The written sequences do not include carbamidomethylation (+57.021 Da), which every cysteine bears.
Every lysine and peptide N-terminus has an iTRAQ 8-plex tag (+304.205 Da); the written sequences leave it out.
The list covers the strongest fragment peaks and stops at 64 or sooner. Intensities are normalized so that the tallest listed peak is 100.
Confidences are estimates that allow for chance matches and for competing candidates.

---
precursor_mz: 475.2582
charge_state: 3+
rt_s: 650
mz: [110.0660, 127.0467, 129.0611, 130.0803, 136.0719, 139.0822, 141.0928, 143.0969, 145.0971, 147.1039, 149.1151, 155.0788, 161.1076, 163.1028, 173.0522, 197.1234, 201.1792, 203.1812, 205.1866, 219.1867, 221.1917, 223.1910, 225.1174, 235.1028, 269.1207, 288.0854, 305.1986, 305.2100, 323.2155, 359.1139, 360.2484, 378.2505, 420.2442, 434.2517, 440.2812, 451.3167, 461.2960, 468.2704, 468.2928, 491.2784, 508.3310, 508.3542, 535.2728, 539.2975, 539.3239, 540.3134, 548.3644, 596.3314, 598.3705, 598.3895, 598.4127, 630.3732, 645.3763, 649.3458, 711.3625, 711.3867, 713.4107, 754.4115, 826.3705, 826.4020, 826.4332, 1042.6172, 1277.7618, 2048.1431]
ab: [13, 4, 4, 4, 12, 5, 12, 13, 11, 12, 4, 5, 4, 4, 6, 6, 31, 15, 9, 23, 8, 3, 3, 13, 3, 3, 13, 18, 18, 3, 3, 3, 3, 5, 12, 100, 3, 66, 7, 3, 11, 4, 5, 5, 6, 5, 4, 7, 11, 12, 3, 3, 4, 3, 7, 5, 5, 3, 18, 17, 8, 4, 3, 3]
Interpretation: YAGN(deam)DFK, 95%
Modifications: deamidation on N4
Elemental formula: C51[13C]14H98N14[15N]2O19
Calculated monoisotopic mass: 1422.7605 Da
Precursor error: -5.4 ppm
Share of listed intensity explained: 38%
Stretches of unproven order: A2-G3
Interpreted peaks: 305.2100 cleaved tag | 440.2812 a1 | 451.3167 y1 | 468.2704 b1 | 596.3314 b3 | 598.3895 y2 | 711.3625 b4 | 713.4107 y3 | 826.4020 b5

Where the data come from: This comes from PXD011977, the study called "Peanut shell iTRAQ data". organism=Arachis hypogaea. Sample details: run type: fraction series; material: shell; extract: high-pH reversed-phase peptide fraction; itraq channels: mixed treatment conditions. Peptides were produced with trypsin as the protease. Measured on TripleTOF 5600.